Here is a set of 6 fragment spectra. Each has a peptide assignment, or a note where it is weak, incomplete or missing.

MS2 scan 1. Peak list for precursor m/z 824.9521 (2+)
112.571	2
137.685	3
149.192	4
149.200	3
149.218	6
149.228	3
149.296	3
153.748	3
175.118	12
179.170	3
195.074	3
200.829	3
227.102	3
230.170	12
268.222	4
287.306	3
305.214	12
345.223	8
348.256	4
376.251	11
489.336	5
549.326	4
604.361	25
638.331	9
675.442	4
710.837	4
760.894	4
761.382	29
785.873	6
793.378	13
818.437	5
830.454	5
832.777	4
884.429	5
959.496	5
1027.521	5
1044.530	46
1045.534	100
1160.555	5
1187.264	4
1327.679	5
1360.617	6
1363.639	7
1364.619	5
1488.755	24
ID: not identified

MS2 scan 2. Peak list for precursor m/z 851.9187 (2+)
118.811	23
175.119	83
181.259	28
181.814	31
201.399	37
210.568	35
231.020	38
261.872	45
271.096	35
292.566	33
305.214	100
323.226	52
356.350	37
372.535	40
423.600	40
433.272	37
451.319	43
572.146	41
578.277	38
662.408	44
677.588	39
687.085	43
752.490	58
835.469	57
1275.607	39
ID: not identified

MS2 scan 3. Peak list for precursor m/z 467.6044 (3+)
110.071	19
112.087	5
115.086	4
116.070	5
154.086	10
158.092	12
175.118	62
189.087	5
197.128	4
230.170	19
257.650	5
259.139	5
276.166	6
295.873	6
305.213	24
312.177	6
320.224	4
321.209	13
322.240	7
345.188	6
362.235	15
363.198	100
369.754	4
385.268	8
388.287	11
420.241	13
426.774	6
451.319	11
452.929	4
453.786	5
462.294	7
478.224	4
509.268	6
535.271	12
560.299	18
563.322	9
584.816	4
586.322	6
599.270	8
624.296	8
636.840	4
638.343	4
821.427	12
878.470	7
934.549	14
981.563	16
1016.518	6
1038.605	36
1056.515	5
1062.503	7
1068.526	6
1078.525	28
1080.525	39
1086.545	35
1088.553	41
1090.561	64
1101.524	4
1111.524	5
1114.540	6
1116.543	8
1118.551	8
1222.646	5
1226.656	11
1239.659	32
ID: (tmtpro)-DK(tmtpro)ADSTR
Confidence: 95%
Backbone bonds with an ion: 6 of 6; Protein: Exocyst complex component 2 (Exoc2, Q9D4H1); Protein positions: 265-271
Peak annotations: y1 at 175.12; y2 at 276.17; y3 at 363.20; y4 at 478.22; y6 at 981.56; b1 at 420.24; b2(2+) at 426.77; b3(2+) at 462.29; b4 at 1038.61; b5(2+) at 563.32; y1-17 at 158.09; y2-17 at 259.14; y3-18 at 345.19; imm(R-17) at 112.09; whole tag at 305.21

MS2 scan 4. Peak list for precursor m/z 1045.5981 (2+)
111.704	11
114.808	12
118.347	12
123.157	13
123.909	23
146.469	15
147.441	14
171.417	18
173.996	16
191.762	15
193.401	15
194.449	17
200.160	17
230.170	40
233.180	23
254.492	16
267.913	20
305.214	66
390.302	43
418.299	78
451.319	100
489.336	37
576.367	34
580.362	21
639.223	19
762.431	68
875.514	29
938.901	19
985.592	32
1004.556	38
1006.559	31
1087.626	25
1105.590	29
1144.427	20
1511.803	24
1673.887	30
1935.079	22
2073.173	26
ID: unknown

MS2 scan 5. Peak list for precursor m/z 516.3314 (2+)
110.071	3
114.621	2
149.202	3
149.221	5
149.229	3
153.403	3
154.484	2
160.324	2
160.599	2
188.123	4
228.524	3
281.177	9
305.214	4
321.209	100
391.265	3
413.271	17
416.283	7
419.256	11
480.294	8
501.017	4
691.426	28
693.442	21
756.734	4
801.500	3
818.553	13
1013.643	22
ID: unknown

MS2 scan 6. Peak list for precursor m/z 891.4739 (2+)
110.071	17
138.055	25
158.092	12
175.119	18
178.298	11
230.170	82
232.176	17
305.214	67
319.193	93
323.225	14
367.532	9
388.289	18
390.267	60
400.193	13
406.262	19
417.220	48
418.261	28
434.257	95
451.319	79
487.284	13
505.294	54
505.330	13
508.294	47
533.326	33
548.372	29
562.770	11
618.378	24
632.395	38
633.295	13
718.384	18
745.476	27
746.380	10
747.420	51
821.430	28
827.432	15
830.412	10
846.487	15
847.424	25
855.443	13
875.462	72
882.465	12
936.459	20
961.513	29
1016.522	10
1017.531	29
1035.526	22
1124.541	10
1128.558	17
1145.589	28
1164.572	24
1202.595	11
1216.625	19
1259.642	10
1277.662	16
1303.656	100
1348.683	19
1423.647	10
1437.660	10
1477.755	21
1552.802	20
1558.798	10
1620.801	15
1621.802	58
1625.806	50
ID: none found

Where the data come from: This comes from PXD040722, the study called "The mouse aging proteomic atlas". The biological material was derived from Mus musculus. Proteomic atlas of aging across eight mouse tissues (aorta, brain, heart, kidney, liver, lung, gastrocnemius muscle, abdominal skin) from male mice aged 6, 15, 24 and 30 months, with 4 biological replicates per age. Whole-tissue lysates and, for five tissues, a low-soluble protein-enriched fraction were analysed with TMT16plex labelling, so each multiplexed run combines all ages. The peptides come from proteins digested with trypsin. Acquisition was done on Orbitrap Fusion Lumos.